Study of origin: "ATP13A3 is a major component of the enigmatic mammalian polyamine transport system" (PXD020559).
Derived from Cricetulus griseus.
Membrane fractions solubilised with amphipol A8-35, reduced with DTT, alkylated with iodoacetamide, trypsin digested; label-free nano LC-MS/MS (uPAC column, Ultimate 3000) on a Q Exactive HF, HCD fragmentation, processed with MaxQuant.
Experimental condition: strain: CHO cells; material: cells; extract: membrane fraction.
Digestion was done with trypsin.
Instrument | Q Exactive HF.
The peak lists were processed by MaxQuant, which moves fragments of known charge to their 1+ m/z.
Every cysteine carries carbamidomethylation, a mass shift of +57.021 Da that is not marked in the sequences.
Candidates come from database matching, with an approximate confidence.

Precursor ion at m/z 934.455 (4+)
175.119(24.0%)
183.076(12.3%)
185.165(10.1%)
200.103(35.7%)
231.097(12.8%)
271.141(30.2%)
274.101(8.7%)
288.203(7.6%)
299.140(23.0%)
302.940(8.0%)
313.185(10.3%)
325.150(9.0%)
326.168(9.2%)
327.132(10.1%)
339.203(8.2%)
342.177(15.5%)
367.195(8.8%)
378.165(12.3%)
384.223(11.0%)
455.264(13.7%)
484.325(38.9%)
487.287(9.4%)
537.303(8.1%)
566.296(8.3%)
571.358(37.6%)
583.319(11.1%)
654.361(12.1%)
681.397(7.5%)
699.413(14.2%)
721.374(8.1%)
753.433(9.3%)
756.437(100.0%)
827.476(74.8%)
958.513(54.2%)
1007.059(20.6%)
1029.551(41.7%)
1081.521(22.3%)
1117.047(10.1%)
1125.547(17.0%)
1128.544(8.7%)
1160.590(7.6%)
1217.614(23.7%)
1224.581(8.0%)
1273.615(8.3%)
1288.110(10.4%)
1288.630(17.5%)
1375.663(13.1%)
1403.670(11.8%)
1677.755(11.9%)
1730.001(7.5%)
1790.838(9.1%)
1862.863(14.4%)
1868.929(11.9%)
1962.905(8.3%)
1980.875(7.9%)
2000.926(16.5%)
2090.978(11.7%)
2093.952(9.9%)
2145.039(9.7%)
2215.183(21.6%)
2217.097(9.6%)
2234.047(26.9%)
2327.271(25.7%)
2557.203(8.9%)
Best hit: VKQAISVTSDMEDNLELLSTFNGEVRCEPPNNK
ID confidence: 60%
What each peak is: 1029.551 (b(10)+); 1288.110 (y(22)++); 2217.097 (y(19)+); 2557.203 (y(22)-H2O+); 339.203 (b(3)-NH3+); 1224.581 (y(10)-H2O+); 1160.590 (b(11)+)